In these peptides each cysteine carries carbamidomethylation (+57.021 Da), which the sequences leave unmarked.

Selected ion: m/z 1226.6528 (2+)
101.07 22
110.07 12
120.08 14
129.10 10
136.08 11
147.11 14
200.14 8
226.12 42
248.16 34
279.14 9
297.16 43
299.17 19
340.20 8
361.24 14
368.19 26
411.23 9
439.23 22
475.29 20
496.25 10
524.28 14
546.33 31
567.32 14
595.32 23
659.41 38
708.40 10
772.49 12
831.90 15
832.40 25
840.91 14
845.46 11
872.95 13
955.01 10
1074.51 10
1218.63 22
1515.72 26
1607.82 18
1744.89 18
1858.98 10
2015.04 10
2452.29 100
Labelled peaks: no assignments
Peptide matches: no reliable match

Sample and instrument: Taxonomy: Saccharomycopsis capsularis. Enzyme used for proteolysis: trypsin. MS used: Q Exactive. Peaks come from MaxQuant's processed lists, in which most multiply charged fragments are given as 1+.